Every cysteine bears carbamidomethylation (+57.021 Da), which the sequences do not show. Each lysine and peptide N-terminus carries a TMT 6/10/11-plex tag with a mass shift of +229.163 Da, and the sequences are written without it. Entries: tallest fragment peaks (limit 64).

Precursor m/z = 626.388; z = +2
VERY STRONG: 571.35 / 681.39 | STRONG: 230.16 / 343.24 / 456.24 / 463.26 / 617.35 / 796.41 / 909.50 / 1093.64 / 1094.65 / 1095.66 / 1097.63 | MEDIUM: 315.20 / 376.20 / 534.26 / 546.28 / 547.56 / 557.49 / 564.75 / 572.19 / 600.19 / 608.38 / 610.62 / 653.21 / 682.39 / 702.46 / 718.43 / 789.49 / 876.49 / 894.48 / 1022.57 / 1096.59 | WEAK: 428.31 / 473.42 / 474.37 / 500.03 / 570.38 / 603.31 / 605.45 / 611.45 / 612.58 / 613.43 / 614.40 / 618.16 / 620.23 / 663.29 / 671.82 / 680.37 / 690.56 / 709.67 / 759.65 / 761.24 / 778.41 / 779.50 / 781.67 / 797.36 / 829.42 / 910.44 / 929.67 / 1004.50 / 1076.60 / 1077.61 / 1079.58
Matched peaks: 315.20: a1; 343.24: b1; 376.20: y1; 428.31: a2; 456.24: b2; 463.26: y2; 534.26: y3; 571.35: b3; 572.19: b3 isotope; 617.35: parent-H2O^2; 663.29: y4-H2O; 681.39: y4; 682.39: y4 isotope; 718.43: b4; 778.41: y5-H2O; 779.50: y5-H2O isotope; 789.49: b5; 796.41: y5; 797.36: y5 isotope; 876.49: b6; 909.50: y6; 910.44: y6 isotope
Top hit: LLDFASK [0.99]
Calculated mass: 1250.7640 Da
Bond coverage: 6 of 6
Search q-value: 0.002
Protein's organism: Rattus norvegicus
Specificity: one end was not made by the enzyme
Order taken from the database: none

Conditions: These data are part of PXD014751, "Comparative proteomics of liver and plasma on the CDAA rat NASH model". The origin of the sample is Rattus norvegicus. The sample: strain: Han Wistar (RjHan:WI); time: 12 weeks on diet; diet: CDAA and CSAA animals mixed in one TMT plex. Peptides were generated by digestion with trypsin. The spectra come from Orbitrap Fusion Lumos, and fragmentation was by CID. Low-resolution MS/MS; allow 0.5 m/z on fragment masses.